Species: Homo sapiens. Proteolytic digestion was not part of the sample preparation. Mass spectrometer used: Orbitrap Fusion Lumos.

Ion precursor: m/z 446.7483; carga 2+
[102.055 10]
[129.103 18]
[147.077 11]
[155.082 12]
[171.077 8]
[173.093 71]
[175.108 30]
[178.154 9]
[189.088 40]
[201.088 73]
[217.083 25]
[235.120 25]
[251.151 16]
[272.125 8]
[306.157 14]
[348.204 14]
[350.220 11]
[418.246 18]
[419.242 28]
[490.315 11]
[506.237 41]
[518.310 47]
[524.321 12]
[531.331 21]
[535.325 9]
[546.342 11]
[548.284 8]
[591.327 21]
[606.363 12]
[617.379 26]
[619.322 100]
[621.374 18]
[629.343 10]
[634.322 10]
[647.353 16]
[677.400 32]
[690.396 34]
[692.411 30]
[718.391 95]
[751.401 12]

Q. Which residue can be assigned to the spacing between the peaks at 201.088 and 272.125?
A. Peak-to-peak difference 71.037; matches alanine (A), residue mass 71.037.

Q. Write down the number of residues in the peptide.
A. Its length is 9 residues.

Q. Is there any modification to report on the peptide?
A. Negative.

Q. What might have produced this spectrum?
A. AEAPHIVVG
Conf.: high, 99%

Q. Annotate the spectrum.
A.
102.055  imm E
173.093  a2
175.108  y2
201.088  b2
235.120  PH internal
251.151  HI internal
272.125  b3
306.157  APH internal
348.204  PHI internal
350.220  HIV internal
419.242  APHI internal
506.237  b5
524.321  y5
546.342  PHIVV internal
591.327  a6
619.322  b6
621.374  y6
690.396  a7
692.411  y7
718.391  b7

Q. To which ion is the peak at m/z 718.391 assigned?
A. What appears at m/z 718.391 is b7, namely the first 7 residues (AEAPHIV), charge 1+.

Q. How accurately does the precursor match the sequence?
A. With a calculated m/z of 446.7480, the error comes to +0.7 ppm.

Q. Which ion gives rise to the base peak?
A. m/z 619.322 is due to b6, that is, the first 6 residues (AEAPHI), charge 1+.

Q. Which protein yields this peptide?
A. Eukaryotic initiation factor 4A-II (EIF4A2, Q14240), residues 150 to 158.